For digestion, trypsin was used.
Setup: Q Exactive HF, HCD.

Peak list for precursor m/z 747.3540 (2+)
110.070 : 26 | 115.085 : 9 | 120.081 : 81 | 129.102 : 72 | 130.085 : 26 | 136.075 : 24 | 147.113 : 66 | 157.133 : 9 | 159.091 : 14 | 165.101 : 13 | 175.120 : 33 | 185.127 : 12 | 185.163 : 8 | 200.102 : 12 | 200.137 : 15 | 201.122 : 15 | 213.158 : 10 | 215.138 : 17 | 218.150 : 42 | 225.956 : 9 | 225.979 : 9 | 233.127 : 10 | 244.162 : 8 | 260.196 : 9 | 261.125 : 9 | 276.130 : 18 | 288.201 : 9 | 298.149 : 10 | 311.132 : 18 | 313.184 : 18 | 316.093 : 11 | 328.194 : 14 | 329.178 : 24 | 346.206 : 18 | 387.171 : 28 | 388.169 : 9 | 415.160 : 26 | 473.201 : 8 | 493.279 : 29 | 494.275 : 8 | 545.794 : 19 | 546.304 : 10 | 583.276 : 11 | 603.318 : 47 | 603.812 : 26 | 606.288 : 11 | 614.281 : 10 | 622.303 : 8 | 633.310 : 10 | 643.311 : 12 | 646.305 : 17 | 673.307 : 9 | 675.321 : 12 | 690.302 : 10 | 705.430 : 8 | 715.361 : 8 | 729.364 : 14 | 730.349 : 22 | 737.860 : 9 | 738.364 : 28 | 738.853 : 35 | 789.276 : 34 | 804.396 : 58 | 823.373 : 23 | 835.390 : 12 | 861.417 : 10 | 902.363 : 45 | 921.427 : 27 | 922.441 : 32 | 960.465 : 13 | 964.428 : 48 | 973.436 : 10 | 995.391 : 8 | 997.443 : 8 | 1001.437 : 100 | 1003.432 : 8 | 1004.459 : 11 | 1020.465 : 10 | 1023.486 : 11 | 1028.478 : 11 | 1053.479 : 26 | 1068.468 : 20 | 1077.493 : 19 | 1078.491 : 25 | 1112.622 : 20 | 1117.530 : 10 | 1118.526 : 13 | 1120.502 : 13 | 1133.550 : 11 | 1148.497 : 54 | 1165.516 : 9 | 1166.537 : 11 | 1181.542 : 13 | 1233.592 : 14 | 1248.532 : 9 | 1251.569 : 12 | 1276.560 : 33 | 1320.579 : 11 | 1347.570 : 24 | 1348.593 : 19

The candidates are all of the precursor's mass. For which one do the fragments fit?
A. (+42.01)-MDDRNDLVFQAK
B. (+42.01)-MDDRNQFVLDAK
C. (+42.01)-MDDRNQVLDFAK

The answer is A. Tally of matched b and y ions: 12 for A, 5 for B and 5 for C.

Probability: 0.99
Fragment matches:
120.081: imm. F
129.102: y1-H2O
130.085: y1-NH3
147.113: y1
200.137: y2-H2O
201.122: y2-NH3
218.150: y2
329.178: y3-NH3
346.206: y3
493.279: y4
545.794: y9²⁺
603.318: y10²⁺
705.430: y6
738.364: parent-H2O²⁺
738.853: parent-NH3²⁺
789.276: b6
902.363: b7
973.436: a8
1001.437: b8
1120.502: a9
1148.497: b9
1276.560: b10